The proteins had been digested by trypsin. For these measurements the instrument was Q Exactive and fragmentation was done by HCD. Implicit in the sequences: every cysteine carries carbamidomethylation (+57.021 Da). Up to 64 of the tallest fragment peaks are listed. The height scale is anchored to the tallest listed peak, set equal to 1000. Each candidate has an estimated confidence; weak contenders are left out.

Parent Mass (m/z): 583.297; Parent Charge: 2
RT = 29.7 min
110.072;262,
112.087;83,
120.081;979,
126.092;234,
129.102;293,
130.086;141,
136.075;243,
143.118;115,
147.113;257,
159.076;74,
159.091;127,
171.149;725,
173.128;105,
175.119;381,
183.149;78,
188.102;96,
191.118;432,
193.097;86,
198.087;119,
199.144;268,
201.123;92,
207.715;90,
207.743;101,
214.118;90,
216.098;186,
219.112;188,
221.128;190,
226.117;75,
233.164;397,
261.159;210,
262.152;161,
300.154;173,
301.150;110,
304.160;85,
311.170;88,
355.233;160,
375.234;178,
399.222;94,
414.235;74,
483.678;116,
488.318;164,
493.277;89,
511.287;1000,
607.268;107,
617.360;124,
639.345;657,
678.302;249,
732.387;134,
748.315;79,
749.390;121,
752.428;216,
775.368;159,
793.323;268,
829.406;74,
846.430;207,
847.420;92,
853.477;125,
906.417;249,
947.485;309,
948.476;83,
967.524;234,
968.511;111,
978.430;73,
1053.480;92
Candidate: AFTNDELISR
Certainty: 99%
Mods: none
Chemical formula: C50H80N14O18
Calculated mass: 1164.5775 Da
Matched intensity: 26%
Bonds covered: 8 of 9
Precursor neutral mass: 1164.579 Da
Cleavage: one end was not made by the enzyme
Stretches of unproven order: A1-F2
Fragment assignments: imm R-NH3 at 112.087; imm F at 120.081; y1 at 175.119; a2 at 191.118; b2 at 219.112; y2 at 262.152; y3 at 375.234; y4 at 488.318; y5 at 617.360; y6 at 732.387; y7-NH3 at 829.406; y7 at 846.430; y8 at 947.485